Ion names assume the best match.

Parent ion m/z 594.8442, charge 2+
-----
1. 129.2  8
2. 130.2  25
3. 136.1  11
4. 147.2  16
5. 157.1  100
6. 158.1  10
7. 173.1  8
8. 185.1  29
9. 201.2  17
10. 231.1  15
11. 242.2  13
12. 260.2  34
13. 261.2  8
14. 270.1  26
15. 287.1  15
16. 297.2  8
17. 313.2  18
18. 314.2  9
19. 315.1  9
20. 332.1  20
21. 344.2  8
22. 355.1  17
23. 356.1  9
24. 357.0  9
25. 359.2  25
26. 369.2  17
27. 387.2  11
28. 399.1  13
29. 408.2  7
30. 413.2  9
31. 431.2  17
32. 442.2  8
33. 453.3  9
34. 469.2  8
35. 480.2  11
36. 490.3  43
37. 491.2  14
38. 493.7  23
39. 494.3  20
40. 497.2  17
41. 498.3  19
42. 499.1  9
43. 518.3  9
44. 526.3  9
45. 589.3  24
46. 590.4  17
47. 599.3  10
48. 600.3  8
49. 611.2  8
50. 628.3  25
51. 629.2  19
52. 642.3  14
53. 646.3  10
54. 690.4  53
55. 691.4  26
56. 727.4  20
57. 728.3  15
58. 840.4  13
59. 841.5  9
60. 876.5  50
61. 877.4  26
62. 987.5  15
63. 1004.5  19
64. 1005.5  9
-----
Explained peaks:
147.2,y1
260.2,y2
359.2,y3
490.3,y4
589.3,y5
690.4,y6
876.5,y7
1004.5,y8
185.1,b2
313.2,b3
600.3,b5
242.2,y2-H2O
157.1,a2
491.2,y4 isotope
691.4,y6 isotope
877.4,y7 isotope
1005.5,y8 isotope
Shortlist:
1. AIQWTVMVLK | high
PTMs: none | Molecular formula: C56H93N13O13S | Calculated monoisotopic mass: 1187.6737 Da | Mass error: +0.2 ppm | Explained intensity: 45% | Bond coverage: 8 of 9 | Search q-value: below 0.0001 | Source protein: 5'-nucleotidase (Tery_1774, Q114P0) | Protein's organism: Trichodesmium erythraeum | Measured neutral mass: 1187.674 Da | Order not shown by the fragments: A1-I2

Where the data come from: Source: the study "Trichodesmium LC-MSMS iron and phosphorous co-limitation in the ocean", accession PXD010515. Sample from Trichodesmium erythraeum IMS101. Sample conditions: strain: IMS101. Peptides were produced with trypsin as the protease. Acquired on Orbitrap Fusion. The fragment scans are low resolution (about ±0.5 m/z).